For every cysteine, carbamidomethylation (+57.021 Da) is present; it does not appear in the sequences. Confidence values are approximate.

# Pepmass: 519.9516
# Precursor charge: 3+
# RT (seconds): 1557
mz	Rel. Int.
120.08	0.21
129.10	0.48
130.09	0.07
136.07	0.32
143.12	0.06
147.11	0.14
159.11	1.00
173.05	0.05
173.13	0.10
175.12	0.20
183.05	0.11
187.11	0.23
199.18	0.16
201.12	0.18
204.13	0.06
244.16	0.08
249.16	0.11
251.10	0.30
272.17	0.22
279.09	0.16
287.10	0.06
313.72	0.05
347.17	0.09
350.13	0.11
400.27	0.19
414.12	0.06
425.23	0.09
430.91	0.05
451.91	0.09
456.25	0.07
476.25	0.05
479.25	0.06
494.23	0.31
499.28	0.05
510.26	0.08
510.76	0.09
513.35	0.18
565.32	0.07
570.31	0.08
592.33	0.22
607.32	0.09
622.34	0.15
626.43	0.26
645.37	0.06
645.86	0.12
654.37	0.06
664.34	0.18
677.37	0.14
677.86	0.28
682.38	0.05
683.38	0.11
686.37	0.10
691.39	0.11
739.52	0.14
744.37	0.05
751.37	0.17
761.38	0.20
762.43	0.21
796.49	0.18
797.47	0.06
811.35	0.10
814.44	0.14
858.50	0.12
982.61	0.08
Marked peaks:
m/z 159.11: a2
m/z 175.12: y1
m/z 187.11: b2
m/z 272.17: y2
m/z 313.72: y5++
m/z 400.27: y3
m/z 513.35: y4
m/z 565.32: y9++
m/z 622.34: y10++
m/z 626.43: y5
m/z 654.37: y11-CH4SO++
m/z 677.37: y11-H2O++
m/z 677.86: y11-NH3++
m/z 686.37: y11++
m/z 739.52: y6
m/z 982.61: y8
Proposed peptide: SVQNM(ox)NEILIKPR - 99%
PTMs: oxidation on M5; Calculated monoisotopic mass: 1556.8345 Da; Error: -1.0 ppm; Bond coverage: 10 of 12; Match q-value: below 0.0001; Protein: Uncharacterized peptidase C1-like protein F26E4.3 (F26E4.3, P90850); Protein's organism: Caenorhabditis elegans; Measured neutral mass: 1556.833 Da; Order not shown by the fragments: S1-V2, N6-E7

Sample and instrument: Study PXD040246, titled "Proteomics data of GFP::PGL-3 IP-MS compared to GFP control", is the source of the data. Sampled organism(s): Caenorhabditis elegans. The sample was digested using trypsin. Acquisition: HCD on Orbitrap Exploris 480.